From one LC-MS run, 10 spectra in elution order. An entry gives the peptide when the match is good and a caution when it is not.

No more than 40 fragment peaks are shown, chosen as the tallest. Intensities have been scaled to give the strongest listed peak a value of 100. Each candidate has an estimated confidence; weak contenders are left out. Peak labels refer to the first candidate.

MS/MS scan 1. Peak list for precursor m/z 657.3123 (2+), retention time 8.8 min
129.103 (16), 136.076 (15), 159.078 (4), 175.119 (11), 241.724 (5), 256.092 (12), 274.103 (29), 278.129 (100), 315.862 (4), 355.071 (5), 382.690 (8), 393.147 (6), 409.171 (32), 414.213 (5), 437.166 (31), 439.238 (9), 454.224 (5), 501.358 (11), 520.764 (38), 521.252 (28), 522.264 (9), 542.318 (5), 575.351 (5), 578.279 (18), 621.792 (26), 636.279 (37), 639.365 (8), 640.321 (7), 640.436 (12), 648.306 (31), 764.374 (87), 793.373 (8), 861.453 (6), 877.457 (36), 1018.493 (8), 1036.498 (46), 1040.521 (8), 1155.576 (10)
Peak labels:
136.076	imm(Y)
159.078	b2
175.119	y1
256.092	b3-H2O
274.103	b3
278.129	y2
382.690	y6^2
409.171	a4
437.166	b4
520.764	y8^2
521.252	y4
578.279	y9^2
621.792	y10^2
636.279	y5
648.306	prec-H2O^2
764.374	y6
793.373	b7
877.457	y7
1018.493	b9-H2O
1036.498	b9
1040.521	y8
ID: ASDYIKDKDCR (prob. 90%)
Protein match: Succinate--CoA ligase [ADP-forming] subunit alpha (sucD, F0RCP9)

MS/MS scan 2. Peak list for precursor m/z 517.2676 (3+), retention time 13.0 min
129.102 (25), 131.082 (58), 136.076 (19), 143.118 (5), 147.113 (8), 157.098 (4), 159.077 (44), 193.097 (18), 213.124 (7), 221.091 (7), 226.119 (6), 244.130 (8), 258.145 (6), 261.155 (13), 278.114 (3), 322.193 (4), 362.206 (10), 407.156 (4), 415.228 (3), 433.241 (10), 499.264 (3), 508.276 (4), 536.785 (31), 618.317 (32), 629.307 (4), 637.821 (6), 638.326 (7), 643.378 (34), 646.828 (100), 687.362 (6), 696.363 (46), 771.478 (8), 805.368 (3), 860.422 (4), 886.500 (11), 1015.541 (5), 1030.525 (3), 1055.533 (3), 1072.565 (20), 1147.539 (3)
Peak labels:
129.102	y1-H2O
131.082	y2^2
136.076	imm(Y)
147.113	y1
157.098	int VG
159.077	b2
193.097	int GY-CO
221.091	int GY
244.130	y2-NH3
258.145	b3
261.155	y2
278.114	int GYG
322.193	y6^2
362.206	y3
407.156	int GYGE
415.228	y4-H2O
433.241	y4
508.276	y9^2
536.785	y10^2
618.317	y11^2
637.821	y12-H2O^2
638.326	y12-H2O^2 isotope
643.378	y6
646.828	y12^2
687.362	y13-H2O^2
696.363	y13^2
771.478	y7
886.500	y8
1015.541	y9
1055.533	y10-NH3
1072.565	y10
ID: SAVGYGEDKPIATNK (prob. 99%)
PTMs: none
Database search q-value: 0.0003
Protein match: OmpA/MotB domain protein (Celly_1243, F0RGP2)
Cleavage: one end was not made by the enzyme

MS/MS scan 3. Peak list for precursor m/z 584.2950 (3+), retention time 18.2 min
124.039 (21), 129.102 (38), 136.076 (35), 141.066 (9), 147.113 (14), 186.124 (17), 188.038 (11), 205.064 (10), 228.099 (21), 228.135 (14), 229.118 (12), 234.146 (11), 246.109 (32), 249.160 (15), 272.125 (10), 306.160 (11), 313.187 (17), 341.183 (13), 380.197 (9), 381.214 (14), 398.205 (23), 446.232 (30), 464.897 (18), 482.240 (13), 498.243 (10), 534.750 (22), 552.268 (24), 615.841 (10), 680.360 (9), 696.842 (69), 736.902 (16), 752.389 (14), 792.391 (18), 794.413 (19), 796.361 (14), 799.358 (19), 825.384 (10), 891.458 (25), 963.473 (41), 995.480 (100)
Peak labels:
228.099	b3-H2O
246.109	b3
341.183	b4-H2O
398.205	int PDGK
498.243	y9^2
696.842	y13^2
799.358	y7
995.480	y9
ID: SGTLPDGKPVSSSSEFR (prob. 90%)
PTMs: none
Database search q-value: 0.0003
Protein match: Gliding motility-associated protein GldM (Celly_0757, F0RCB2)
Cleavage: one end was not made by the enzyme

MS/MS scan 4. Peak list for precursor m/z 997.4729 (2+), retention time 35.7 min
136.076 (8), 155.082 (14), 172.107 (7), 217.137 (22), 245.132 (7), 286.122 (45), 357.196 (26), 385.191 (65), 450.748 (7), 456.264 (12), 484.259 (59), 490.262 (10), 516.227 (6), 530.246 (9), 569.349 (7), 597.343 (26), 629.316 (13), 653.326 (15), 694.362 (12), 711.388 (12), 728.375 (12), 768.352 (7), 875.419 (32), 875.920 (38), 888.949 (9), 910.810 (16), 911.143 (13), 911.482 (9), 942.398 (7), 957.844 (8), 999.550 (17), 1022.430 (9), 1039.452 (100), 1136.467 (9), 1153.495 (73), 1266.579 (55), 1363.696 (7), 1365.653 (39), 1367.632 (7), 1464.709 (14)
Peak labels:
136.076	imm(Y)
155.082	int PG
217.137	a2
245.132	b2
286.122	int PGM
385.191	int PGMV
484.259	int PGMVV
490.262	y4
530.246	b5
597.343	int PGMVVI
629.316	b6
653.326	y5
768.352	y6
875.419	y15^2
875.920	y15^2 isotope
942.398	y7
1022.430	y8-NH3
1039.452	y8
1136.467	y9-NH3
1153.495	y9
1266.579	y10
1365.653	y11
1464.709	y12
ID: MLPGMVVINPC[+71.0371]DYNQTK (prob. 90%)
Protein match: 1-deoxy-D-xylulose-5-phosphate synthase (Celly_0399, F0RIA8)

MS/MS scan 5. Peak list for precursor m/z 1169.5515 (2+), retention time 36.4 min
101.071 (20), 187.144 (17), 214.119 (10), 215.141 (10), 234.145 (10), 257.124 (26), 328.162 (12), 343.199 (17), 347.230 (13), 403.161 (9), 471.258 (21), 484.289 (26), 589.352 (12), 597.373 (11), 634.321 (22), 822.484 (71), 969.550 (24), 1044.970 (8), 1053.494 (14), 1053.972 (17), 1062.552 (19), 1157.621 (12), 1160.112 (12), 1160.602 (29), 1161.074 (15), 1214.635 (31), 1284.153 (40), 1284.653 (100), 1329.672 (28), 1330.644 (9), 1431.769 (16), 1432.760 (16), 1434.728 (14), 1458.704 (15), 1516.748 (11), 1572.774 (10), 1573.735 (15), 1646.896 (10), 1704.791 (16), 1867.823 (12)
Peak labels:
101.071	imm(Q)
187.144	a2
215.141	b2
234.145	y2
257.124	int QQ
343.199	b3
347.230	y3
471.258	b4
484.289	y4
589.352	int PQLHI
597.373	y5
634.321	b5
822.484	y7
969.550	y8
1053.494	y18-H2O^2
1053.972	y18-NH3^2
1157.621	y10
1214.635	y11
1329.672	y12
1458.704	y13
1573.735	y14
1704.791	y15
1867.823	y16
ID: TLQQYMDEN[Deamidated]GGMFPQLHISK (prob. 99%)
PTMs: deamidation on N9
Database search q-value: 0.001
Protein match: RagB/SusD domain-containing protein (Celly_2490, F0RI26)

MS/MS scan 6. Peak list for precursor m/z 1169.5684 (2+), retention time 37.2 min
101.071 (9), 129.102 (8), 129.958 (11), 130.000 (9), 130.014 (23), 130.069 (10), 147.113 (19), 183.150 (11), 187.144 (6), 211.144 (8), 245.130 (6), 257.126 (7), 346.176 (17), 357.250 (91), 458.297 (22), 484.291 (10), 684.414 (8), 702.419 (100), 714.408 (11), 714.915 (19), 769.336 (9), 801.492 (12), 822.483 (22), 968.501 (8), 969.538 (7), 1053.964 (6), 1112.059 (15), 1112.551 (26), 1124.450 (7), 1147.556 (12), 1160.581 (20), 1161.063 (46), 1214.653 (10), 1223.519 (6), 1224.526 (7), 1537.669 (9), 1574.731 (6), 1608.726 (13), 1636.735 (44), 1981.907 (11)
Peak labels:
101.071	imm(Q)
129.102	y1-H2O
147.113	y1
187.144	a2
484.291	y4
822.483	y7
969.538	y8
1214.653	y11
ID: TLQQYMDENGGMFPQLHISK with an M+1 precursor (prob. 50%) / TLQQYMDEN[Deamidated]GGMFPQLHISK (prob. 25%)

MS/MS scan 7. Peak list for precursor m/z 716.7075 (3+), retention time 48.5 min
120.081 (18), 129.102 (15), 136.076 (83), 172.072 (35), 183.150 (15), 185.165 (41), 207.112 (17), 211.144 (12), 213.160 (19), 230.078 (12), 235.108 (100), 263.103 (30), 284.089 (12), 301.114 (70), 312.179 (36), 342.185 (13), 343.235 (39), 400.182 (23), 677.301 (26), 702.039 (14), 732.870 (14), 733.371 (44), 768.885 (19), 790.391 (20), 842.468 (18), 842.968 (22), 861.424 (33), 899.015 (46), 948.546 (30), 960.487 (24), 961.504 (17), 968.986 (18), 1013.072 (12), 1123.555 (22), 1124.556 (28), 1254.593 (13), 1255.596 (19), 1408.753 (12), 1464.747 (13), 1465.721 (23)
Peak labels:
136.076	imm(Y)
172.072	b2
284.089	b3-NH3
301.114	b3
312.179	y2
342.185	int PIM
400.182	b4
677.301	y5
732.870	y12^2
733.371	y12^2 isotope
790.391	y6
861.424	y7
960.487	y8
1123.555	y9
1124.556	y9 isotope
1254.593	y10
1255.596	y10 isotope
1464.747	y12
ID: NGEVVIAPIMYVALSYDHR with an M+1 precursor (prob. 99%)
PTMs: none
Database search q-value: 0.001
Protein match: Dihydrolipoyllysine-residue succinyltransferase component of 2-oxoglutarate dehydrogenase complex (Celly_1821, F0RC10)

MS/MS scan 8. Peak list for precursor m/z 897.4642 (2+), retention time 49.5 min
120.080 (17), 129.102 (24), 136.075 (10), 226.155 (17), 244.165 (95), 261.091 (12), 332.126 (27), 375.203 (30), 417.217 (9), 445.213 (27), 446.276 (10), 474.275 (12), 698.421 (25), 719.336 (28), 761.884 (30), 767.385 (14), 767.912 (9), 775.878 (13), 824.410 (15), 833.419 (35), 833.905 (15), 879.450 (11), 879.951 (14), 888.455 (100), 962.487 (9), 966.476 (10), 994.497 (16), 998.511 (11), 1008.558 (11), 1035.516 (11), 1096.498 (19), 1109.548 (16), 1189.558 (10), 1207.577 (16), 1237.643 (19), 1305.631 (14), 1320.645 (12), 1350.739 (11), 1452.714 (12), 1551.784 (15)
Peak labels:
120.080	imm(F)
129.102	y1-H2O
226.155	y2-H2O
244.165	y2
375.203	b3
446.276	a4
474.275	b4
698.421	y7
767.385	y15^2
888.455	prec-H2O^2
1035.516	y10
1096.498	b10
1189.558	y12-H2O
1207.577	y12
1305.631	b13-H2O
1320.645	y13
ID: LFNVIGDAIDGLGNLPK with a calcium ion in place of two protons (+37.947 Da) (unlocalised) (prob. 40%)

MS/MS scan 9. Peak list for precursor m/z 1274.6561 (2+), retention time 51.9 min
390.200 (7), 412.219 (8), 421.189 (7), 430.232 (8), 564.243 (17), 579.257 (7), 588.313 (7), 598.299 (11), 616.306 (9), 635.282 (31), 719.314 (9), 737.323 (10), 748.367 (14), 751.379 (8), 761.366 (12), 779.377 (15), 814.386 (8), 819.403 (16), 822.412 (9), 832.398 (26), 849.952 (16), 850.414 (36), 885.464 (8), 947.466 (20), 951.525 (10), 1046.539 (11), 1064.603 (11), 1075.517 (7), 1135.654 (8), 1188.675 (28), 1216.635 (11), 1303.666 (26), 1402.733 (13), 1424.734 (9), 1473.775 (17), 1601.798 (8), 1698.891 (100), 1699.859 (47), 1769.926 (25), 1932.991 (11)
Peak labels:
390.200	y3
412.219	b5-H2O
421.189	int AWY
430.232	b5
564.243	y4
588.313	a6
598.299	b6-H2O
616.306	b6
635.282	y5
748.367	y6
751.379	a7
761.366	b7-H2O
779.377	b7
819.403	y7
822.412	a8
832.398	b8-H2O
849.952	y17^2
850.414	b8
885.464	y18^2
947.466	b9
1046.539	y9
1075.517	b11
1216.635	y11
1303.666	y12
1402.733	y13
1473.775	y14
1698.891	y17
1769.926	y18
1932.991	y19
ID: LGTSAWYAPGAAVSGLVQAIAC[+71.0371]DQK (prob. 90%)
Protein match: Malate dehydrogenase (mdh, F0RGC3)

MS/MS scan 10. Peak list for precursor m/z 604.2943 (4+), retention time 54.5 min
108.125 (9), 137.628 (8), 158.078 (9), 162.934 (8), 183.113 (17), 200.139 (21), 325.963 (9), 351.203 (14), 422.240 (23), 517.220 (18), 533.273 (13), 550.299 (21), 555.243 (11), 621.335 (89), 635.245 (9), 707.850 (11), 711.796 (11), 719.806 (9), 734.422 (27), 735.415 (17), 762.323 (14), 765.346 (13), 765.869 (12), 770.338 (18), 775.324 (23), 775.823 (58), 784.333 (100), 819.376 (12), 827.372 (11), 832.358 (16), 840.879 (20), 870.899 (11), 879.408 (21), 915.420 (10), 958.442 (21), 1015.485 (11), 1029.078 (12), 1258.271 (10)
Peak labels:
200.139	a2
351.203	y3
422.240	y4
533.273	y5-NH3
550.299	y5
621.335	y6
707.850	y13^2
734.422	y7
870.899	y16-NH3^2
879.408	y16^2
958.442	y18^2
ID: QVASISANNDETIGELIAQAFGK plus a calcium ion in place of two protons (+37.947 Da), site not determined (prob. 40%)

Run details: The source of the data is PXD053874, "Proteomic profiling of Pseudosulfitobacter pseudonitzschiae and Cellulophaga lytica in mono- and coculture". Species in the dataset: Cellulophaga lytica and Pseudosulfitobacter pseudonitzschiae. The study examines how coculture on agar affects the proteomes of the marine bacteria Pseudosulfitobacter pseudonitzschiae SW and Cellulophaga lytica PlyA2, which interact through microbial hitchhiking. Monocultures of each strain and cocultures were grown on rich marine agar, with four biological replicate plates per condition, and analysed by label-free shotgun proteomics. Cells harvested from RMAR agar plates, lysed in SDS/DTT buffer by sonication, digested using protein aggregation capture on microparticles; nano-LC (nLC1000) Orbitrap Exploris 480 data-dependent MS/MS, label-free quantification with MaxQuant. Recorded for this sample: material: cells from agar colonies; medium: RMAR agar (1.2% agar). The protease here was trypsin. Instrument = Orbitrap Exploris 480; fragmentation = HCD.